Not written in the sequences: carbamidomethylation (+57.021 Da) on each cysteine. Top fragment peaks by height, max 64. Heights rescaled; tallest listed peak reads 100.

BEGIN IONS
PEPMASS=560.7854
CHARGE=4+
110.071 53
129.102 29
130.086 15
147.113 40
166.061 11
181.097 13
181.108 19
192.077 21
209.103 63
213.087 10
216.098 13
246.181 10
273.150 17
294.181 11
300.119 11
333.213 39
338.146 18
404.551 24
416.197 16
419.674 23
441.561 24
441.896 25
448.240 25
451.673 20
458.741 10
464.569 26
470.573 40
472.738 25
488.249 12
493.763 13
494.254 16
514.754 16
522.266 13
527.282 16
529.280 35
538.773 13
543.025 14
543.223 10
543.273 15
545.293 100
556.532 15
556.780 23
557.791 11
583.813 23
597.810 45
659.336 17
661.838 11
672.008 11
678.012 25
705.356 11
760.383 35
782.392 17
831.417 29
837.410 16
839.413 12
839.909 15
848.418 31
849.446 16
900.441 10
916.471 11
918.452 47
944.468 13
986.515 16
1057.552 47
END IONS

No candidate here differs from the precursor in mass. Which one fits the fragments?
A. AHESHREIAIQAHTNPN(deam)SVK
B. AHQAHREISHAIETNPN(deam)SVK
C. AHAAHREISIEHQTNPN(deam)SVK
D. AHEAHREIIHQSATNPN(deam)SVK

The answer is D. Matching the b and y ions to the spectrum gives 14 for A, 12 for B, 13 for C and 25 for D.

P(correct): 99%
Assignments: [(545.293, "y5"), (209.103, "b2"), (110.071, "imm H"), (918.452, "y9"), (1057.552, "b9"), (597.810, "b10(2+)"), (470.573, "b12(3+)"), (147.113, "y1"), (333.213, "y3"), (529.280, "b9(2+)"), (760.383, "y7"), (848.418, "b15(2+)"), (129.102, "y1-H2O"), (441.896, "b11(3+)+i"), (678.012, "y18(3+)"), (448.240, "y4"), (472.738, "b8(2+)"), (441.561, "b11(3+)"), (556.780, "precursor-NH3(4+)+i"), (181.108, "a2"), (338.146, "b3"), (659.336, "y6"), (782.392, "b14-H2O(2+)"), (273.150, "y5(2+)"), (416.197, "b7(2+)"), (514.754, "y10-H2O(2+)"), (527.282, "y5-H2O"), (494.254, "b13(3+)"), (556.532, "precursor-NH3(4+)"), (543.273, "y19(4+)+i"), (130.086, "y1-NH3"), (839.909, "b15-NH3(2+)"), (543.025, "y19(4+)"), (944.468, "b8"), (216.098, "int QS"), (839.413, "b15-H2O(2+)"), (661.838, "b11(2+)"), (300.119, "int PN(deam)S"), (705.356, "b12(2+)"), (916.471, "y16(2+)"), (246.181, "y2"), (900.441, "y9-H2O"), (213.087, "int PN(deam)")]